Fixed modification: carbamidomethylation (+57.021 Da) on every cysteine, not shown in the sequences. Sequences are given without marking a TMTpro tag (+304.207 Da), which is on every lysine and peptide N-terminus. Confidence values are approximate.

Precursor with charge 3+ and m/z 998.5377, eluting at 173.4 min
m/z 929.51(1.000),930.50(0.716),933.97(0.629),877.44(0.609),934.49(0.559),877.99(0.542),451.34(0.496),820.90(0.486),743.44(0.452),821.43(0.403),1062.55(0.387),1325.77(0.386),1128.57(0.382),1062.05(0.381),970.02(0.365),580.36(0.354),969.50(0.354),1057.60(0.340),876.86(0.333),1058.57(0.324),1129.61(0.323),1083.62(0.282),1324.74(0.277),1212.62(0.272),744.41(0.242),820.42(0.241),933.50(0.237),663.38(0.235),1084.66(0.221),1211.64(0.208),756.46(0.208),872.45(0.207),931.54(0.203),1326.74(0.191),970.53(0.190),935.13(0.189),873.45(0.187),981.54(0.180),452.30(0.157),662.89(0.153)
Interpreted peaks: 451.34 -> y1 +K | 580.36 -> y2 +E | 743.44 -> y3 +Y | 872.45 -> y4 +E | 929.51 -> y5 +G | 1057.60 -> y6 +Q | 1128.57 -> y7 +A | 1083.62 -> b6 | 1211.64 -> b7 +Q | 1324.74 -> b8 +L | 662.89 -> b8++ | 820.90 -> b11++ +GEE | 877.44 -> b12++ +L | 933.97 -> b13++ +L | 969.50 -> b14++ +A | 1062.05 -> b16++ +QG | 744.41 -> y3 isotope | 930.50 -> y5 isotope | 1084.66 -> b6 isotope | 1129.61 -> y7 isotope
Assignment: FFLEEIQLGEELLAQGEYEK, almost certain, 99%
Formula: C126[13C]14H215N25[15N]4O42
Error: -0.6 ppm
Cleavages seen: 12 of 19
Protein match: Mitochondrial import receptor subunit TOM20 homolog (TOMM20, Q15388)
Protein positions: 69-88
Species: Homo sapiens
Observed mass: 2992.591 Da

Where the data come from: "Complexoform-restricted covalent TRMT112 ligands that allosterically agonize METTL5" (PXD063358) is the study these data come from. The sample material stems from Homo sapiens. Sample details: strain: Ramos; material: cells; extract: streptavidin enrichment of probe-labelled proteins (protein-directed ABPP); method: TMT multiplex, MS3, Orbitrap; multiplexed conditions: DMSO or competitors FWG-1A, FWG-1B, FWG-2A, FWG-2B (50 µM, 3 h) followed by alkyne probes FWG-3A, FWG-3B, FWG-4A, FWG-4B (10 µM, 1 h); fraction: 07. The peptides come from proteins digested with trypsin. Fragmentation | CID. The fragment scans are low resolution (about ±0.5 m/z).